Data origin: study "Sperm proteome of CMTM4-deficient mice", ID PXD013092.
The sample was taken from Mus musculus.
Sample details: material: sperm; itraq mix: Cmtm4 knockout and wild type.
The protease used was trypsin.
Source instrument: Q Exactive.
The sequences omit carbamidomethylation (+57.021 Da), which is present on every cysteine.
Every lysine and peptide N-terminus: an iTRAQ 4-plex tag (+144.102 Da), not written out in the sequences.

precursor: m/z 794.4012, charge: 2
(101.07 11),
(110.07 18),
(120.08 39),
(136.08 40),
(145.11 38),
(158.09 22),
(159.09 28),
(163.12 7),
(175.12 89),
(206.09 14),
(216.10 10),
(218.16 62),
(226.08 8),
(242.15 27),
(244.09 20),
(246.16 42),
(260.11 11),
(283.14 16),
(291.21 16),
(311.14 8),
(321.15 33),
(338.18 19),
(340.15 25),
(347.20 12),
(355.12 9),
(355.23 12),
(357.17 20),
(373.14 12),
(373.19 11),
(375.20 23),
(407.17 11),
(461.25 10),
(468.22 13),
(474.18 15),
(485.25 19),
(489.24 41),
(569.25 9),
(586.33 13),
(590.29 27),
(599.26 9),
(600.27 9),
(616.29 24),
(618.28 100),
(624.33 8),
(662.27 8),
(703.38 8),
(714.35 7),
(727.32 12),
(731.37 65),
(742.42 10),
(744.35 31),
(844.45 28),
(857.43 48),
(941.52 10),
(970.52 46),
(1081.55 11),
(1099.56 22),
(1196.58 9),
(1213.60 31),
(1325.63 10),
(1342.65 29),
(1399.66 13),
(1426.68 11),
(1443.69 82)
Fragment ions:
- y1, 175.12
- y2, 338.18
- y3, 485.25
- y4, 616.29
- y5, 744.35
- y6, 857.43
- y7, 970.52
- y8, 1099.56
- y9, 1213.60
- y10, 1342.65
- b1, 246.16
- b2, 375.20
- b3, 489.24
- b4, 618.28
- b5, 731.37
- b6, 844.45
- y1-NH3, 158.09
- y2-NH3, 321.15
- y3-NH3, 468.22
- y4-NH3, 599.26
- y5-NH3, 727.32
- y8-H2O, 1081.55
- y9-NH3, 1196.58
- y10-NH3, 1325.63
- b4-H2O, 600.27
- b5-NH3, 714.35
- a1, 218.16
- a2, 347.20
- a3, 461.25
- a4, 590.29
- a5, 703.38
- internal-EN-CO, 216.10
- internal-EN-H2O, 226.08
- internal-LQ, 242.15
- internal-EN, 244.09
- internal-QM, 260.11
- internal-FY-CO, 283.14
- internal-FY, 311.14
- internal-ENE-H2O, 355.12
- internal-LLQ, 355.23
- internal-NEL, 357.17
- internal-ENE, 373.14
- internal-LQM, 373.19
- internal-QMF, 407.17
- imm. Q, 101.07
- imm. F, 120.08
- imm. Y, 136.08
- whole tag, 145.11
Top candidate: TENELLQMFYR (confidence 0.99)
PTMs: only the fixed ones
Formula: C68[13C]3H110N17[15N]O21S
Calculated mass: 1586.7885 Da
Precursor error: -0.4 ppm
Cleavages seen: 10 of 10
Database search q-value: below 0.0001
Residues the ladder does not order: none